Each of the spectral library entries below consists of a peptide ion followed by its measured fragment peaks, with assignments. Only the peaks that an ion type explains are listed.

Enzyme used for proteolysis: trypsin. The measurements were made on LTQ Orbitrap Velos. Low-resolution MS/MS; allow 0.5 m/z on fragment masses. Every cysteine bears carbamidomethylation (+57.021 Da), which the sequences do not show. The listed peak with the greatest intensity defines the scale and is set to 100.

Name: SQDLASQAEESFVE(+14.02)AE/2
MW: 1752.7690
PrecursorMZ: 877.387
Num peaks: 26
362.19 32 y3
461.22 40 y4
515.23 55 b5
695.30 67 y6
712.22 41 b7-H2O
730.33 57 b7
801.44 55 b8
824.41 73 y7
825.41 40 y7+i
868.16 71 p-H2O²⁺
930.38 65 b9
931.40 47 b9+i
953.43 55 y8
954.40 40 y8+i
1024.37 85 y9
1025.39 70 y9+i
1042.40 32 b10-NH3
1059.30 100 b10
1060.39 62 b10+i
1129.52 33 b11-NH3
1146.43 34 b11
1239.44 63 y11
1392.50 74 b13
1393.51 61 b13+i
1535.61 40 b14
1536.67 37 b14+i
Certainty: fairly confident, 90%